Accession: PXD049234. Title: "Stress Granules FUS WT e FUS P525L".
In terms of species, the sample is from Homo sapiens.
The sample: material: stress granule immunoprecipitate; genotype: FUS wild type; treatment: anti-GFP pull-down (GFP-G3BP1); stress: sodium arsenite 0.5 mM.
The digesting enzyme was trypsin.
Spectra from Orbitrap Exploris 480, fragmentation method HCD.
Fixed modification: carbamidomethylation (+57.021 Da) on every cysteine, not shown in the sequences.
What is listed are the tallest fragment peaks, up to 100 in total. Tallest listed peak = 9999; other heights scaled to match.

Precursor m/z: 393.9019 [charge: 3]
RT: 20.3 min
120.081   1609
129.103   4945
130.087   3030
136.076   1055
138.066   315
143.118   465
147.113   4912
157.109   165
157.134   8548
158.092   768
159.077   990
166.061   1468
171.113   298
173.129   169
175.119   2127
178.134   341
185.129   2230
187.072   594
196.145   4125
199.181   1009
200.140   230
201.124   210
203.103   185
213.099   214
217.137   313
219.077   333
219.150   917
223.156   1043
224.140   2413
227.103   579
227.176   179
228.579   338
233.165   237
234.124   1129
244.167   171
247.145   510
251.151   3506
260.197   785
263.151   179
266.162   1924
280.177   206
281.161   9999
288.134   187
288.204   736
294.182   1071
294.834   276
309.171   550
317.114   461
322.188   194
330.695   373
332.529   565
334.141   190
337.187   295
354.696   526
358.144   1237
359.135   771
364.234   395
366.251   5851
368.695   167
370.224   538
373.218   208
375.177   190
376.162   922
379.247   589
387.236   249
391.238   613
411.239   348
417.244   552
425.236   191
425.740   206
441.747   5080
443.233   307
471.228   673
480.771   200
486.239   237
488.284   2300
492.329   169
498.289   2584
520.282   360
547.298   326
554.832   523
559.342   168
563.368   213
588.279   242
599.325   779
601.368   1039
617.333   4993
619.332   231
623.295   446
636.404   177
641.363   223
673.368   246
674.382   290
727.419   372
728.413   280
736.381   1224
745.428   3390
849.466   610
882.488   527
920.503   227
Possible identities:
- ALLHKPEMIK, very high
PTMs: none
Mass error: -0.6 ppm
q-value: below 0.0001
Protein match: Centrosomal protein of 192 kDa (CEP192, Q8TEP8)
Neutral mass: 1178.684 Da
Fragment matches: 129.103 y1-H2O, 130.087 y1-NH3, 147.113 y1, 157.134 a2, 185.129 b2, 260.197 y2, 294.834 y7³⁺, 309.171 y5²⁺, 332.529 y8³⁺, 358.144 PEM internal, 364.234 LLH internal, 370.224 y9³⁺, 373.218 y6²⁺, 379.247 LHK internal, 391.238 y3, 441.747 y7²⁺, 471.228 PEMI internal, 486.239 KPEM internal, 492.329 LLHK internal, 498.289 y8²⁺, 520.282 y4, 554.832 y9²⁺, 563.368 b5, 599.325 y5-H2O, 617.333 y5, 727.419 y6-H2O, 745.428 y6, 882.488 y7, 920.503 b8